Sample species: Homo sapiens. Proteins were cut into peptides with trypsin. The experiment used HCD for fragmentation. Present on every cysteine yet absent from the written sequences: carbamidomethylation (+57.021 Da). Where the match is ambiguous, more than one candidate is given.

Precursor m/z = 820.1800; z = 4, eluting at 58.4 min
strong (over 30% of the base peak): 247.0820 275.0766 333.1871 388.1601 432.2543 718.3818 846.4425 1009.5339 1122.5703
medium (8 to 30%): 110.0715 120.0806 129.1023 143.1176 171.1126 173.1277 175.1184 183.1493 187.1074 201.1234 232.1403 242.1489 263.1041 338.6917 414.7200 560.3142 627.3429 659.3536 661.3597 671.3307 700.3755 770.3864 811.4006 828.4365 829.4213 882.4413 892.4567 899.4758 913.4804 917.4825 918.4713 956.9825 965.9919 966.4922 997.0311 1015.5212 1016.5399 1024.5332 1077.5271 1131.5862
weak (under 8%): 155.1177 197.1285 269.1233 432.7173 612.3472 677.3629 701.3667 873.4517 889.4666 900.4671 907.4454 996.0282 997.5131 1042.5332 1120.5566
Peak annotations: {"immonium H": 110.0715, "immonium F": 120.0806, "internal LG-CO": 143.1176, "internal LG": 171.1126, "internal VT-CO": 173.1277, "y1": 175.1184, "internal VT": 201.1234, "y2": 232.1403, "y3": 333.1871, "y8-H2O++": 414.7200, "y4": 432.2543, "y5": 560.3142, "b6-H2O": 659.3536, "y6": 661.3597, "b6": 677.3629, "y7-H2O": 700.3755, "y7-NH3": 701.3667, "y7": 718.3818, "y8-H2O": 828.4365, "y8-NH3": 829.4213, "y8": 846.4425, "b8-H2O": 873.4517, "b17-H2O++": 892.4567, "y9-H2O": 899.4758, "y9-NH3": 900.4671, "y26+++": 913.4804, "y9": 917.4825, "b18-H2O++": 965.9919, "b18-NH3++": 966.4922, "b19-H2O++": 1015.5212, "y10": 1016.5399, "b19++": 1024.5332, "b10-H2O": 1077.5271, "b21-H2O++": 1122.5703, "y11": 1131.5862}
Ranking:
1. (ac)-IDLGVHVDGFIANVAHTFVVDVAQGTQVTGR: probable, 90%
Calculated mass: 3276.6891 Da | Measured neutral mass: 3276.691 Da | Residues the ladder does not order: I1-V5, V7-V19